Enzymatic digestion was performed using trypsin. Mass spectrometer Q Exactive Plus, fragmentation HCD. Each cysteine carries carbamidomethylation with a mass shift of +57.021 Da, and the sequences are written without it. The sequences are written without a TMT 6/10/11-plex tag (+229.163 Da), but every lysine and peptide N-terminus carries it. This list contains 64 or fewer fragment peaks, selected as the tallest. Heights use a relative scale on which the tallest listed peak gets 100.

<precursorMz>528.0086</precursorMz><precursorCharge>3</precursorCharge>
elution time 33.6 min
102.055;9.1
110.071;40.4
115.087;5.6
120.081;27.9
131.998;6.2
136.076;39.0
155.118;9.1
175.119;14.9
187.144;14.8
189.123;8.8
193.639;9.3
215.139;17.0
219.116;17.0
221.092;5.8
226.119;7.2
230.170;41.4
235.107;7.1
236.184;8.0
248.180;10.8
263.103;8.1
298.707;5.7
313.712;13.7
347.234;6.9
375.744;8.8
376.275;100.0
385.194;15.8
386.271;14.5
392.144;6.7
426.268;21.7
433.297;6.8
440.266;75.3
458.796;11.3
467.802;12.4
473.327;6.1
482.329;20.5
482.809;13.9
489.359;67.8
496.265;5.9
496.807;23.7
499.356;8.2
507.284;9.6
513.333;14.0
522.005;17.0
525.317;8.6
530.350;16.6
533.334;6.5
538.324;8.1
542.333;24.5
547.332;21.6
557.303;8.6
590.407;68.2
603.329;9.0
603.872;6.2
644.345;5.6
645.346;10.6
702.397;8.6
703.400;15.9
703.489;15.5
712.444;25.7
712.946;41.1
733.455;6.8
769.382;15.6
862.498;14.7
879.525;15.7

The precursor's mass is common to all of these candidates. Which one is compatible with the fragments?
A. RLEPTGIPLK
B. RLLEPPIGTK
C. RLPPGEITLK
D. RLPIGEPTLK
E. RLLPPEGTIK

C = RLPPGEITLK.

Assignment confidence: very strong
Assignments: y1+ = 376.275, y2+ = 489.359, y3+ = 590.407, y4+ = 703.489, y8++ = 542.333, b1+ = 386.271, b1++ = 193.639, b2+ = 499.356, b3++ = 298.707, b4++ = 347.234, b5++ = 375.744, b6+ = 879.525, b6++ = 440.266, b7++ = 496.807, b8++ = 547.332, b9++ = 603.872, b2-NH3+ = 482.329, b5-NH3+ = 733.455, b6-NH3+ = 862.498, b8-H2O++ = 538.324, precursor-H2O+++ = 522.005, int(IT-CO) = 187.144, int(IT) = 215.139, immonium E = 102.055, cleaved tag = 230.170